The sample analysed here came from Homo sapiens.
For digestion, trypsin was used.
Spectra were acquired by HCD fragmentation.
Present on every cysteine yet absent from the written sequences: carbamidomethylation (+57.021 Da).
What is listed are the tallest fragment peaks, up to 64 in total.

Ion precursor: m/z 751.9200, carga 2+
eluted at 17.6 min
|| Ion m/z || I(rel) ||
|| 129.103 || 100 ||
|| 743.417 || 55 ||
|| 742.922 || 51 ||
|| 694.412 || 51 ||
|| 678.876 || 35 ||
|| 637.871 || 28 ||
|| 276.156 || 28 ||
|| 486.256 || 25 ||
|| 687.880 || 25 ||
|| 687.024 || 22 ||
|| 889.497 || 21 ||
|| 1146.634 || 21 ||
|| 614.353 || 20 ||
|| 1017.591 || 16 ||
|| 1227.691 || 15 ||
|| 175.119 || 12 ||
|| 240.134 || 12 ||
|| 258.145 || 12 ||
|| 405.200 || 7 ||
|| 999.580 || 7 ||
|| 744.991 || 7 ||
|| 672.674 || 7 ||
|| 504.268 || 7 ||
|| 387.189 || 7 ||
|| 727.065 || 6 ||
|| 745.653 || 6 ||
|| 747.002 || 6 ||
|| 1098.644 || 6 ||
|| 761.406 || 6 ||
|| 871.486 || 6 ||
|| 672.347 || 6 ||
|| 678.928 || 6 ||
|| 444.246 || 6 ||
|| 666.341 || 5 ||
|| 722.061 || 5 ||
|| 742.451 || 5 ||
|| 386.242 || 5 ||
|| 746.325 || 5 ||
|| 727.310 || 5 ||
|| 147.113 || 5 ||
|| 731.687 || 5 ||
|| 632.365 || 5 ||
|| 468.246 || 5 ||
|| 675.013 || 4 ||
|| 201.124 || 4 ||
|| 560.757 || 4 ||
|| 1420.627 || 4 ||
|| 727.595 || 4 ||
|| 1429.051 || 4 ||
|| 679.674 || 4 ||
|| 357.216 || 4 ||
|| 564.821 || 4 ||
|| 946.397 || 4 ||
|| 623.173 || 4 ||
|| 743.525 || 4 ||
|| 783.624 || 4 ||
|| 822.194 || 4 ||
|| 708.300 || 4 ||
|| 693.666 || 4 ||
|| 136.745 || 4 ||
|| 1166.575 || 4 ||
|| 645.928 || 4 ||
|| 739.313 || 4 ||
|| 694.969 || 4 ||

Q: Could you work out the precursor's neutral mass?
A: 1501.825 Da, the result of (m/z minus 1.00728) times 2.

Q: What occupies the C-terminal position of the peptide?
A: Residue: lysine (K).

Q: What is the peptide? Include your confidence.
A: DLKEKKEKVEEK
How sure: 90%

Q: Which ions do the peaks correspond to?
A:
ion	m/z
y1-H2O	129.103
precursor-NH3 2+	743.417
precursor-H2O 2+	742.922
y11 2+	694.412
b11 2+	678.876
y10 2+	637.871
y2	276.156
b4	486.256
y7	889.497
y9	1146.634
b5	614.353
y8	1017.591
b10	1227.691
y2-H2O	258.145
y3	405.200
b8	999.580
y4	504.268
y3-H2O	387.189
b9	1098.644
y6	761.406
b7	871.486
b6	742.451
internal KEK	386.242
y1	147.113
y5	632.365
b4-H2O	468.246
a2	201.124
b3	357.216
y9-H2O 2+	564.821

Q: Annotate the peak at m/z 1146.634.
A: m/z 1146.634 is identified as y9, representing the last 9 residues (EKKEKVEEK), charge 1+.

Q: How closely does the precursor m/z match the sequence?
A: Taking 751.9249 as the calculated m/z, the error equals -6.5 ppm.

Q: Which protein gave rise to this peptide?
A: Parathymosin (PTMS, P20962), residues 16 to 27.